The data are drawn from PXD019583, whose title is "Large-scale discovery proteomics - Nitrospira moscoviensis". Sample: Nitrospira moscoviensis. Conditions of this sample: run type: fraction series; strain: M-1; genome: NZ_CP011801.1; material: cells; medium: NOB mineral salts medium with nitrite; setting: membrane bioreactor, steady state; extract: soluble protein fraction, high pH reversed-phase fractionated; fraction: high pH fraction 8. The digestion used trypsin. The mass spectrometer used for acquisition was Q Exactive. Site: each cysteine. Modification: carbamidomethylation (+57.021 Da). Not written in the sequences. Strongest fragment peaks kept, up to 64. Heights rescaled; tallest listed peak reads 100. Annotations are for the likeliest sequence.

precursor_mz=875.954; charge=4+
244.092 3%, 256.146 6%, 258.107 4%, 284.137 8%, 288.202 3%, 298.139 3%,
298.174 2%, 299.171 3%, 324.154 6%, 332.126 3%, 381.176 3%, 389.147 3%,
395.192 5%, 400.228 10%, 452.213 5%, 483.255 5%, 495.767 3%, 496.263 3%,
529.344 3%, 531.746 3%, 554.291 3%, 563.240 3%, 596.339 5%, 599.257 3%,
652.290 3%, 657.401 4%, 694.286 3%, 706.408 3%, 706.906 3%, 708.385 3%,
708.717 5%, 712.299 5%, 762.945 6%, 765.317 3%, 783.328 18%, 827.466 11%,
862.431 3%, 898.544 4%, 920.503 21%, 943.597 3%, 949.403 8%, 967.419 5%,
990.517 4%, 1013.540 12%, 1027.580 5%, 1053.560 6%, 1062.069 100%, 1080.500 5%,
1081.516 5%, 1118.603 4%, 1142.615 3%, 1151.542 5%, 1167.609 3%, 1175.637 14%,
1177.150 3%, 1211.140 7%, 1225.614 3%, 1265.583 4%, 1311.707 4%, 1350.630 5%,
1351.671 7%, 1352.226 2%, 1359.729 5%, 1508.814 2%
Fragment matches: 288.202 y(2) | 529.344 y(4) | 657.401 y(5) | 898.544 y(7) | 1027.580 y(8) | 1142.615 y(9) | 706.408 y(11)++ | 762.945 y(12)++ | 827.466 y(13)++ | 920.503 y(14)++ | 1013.540 y(15)++ | 1062.069 y(16)++ | 708.385 y(16)+++ | 1118.603 y(17)++ | 1175.637 y(18)++ | 1211.140 y(19)++ | 1359.729 y(22)++ | 332.126 b(3) | 389.147 b(4) | 712.299 b(7) | 783.328 b(8) | 967.419 b(10) | 1080.500 b(11) | 1151.542 b(12) | 1265.583 b(13) | 1053.560 y(16)-NH3++ | 694.286 b(7)-H2O | 765.317 b(8)-H2O | 949.403 b(10)-H2O | 258.107 internal EQ | 284.137 internal PW | 298.139 internal PEA | 298.174 internal PSL | 299.171 internal LAN | 324.154 internal PPE | 381.176 internal EGPP | 395.192 internal PPEA | 483.255 internal PSLAN | 596.339 internal PSLANL | 599.257 internal PWWE | 706.906 y(11)++ iso1 | 708.717 y(16)+++ iso1
First choice: MAEGPPEAPSLANLPWWELLRDEQLQQLIR
ID confidence: 99%
PTMs: none
Elemental formula: C158H246N42O46S
Backbone bonds with an ion: 20 of 29
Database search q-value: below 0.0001
Protein match: RND efflux system, outer membrane factor lipoprotein (ttgC, A0A0K2G6B8)
Protein positions: 42-71
Species: Nitrospira moscoviensis